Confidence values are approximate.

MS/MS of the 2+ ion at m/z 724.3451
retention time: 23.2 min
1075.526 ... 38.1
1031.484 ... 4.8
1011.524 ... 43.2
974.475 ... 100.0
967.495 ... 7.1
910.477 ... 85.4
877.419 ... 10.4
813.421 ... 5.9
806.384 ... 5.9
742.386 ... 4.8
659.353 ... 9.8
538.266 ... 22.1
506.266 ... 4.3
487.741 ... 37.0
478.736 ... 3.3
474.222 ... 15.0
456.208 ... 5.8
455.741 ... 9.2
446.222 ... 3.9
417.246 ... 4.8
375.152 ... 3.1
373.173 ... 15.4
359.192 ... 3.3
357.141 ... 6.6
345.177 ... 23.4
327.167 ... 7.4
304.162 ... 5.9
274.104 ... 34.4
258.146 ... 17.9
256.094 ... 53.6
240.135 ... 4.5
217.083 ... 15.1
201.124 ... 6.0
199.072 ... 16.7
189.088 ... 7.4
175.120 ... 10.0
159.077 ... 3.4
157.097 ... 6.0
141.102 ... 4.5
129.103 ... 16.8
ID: DTGVTPAM[+15.9949]NQIER
Match confidence: 99%
Mods: oxidation on M8 | Calculated monoisotopic mass: 1446.6773 Da | Intensity explained: 95% | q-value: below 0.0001 | Organism: Gibberella zeae | Residues the ladder does not order: D1-T2, N9-Q10
What each peak is:
974.475: y8
910.477: y8-CH4SO
256.094: b3-H2O
1011.524: y9-CH4SO
1075.526: y9
487.741: y8++
274.104: b3
345.177: a4
538.266: y9++
258.146: TGV internal
129.103: GV-CO internal
199.072: b2-H2O
373.173: b4
217.083: b2
474.222: b5
877.419: y7
175.120: y1
659.353: y5
455.741: y8-CH4SO++
189.088: a2
201.124: VT internal
157.097: GV internal
813.421: y7-CH4SO
806.384: y6
304.162: y2
456.208: b5-H2O
417.246: y3
742.386: y6-CH4SO
240.135: TGV-H2O internal
506.266: y9-CH4SO++
446.222: a5
159.077: TG internal
478.736: y8-H2O++
359.192: TGVT internal

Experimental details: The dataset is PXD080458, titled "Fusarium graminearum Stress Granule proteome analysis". The sample originates from Fusarium graminearum. Experimental condition: extract: stress granule-enriched fraction. The digesting enzyme was trypsin. Source instrument: Q Exactive.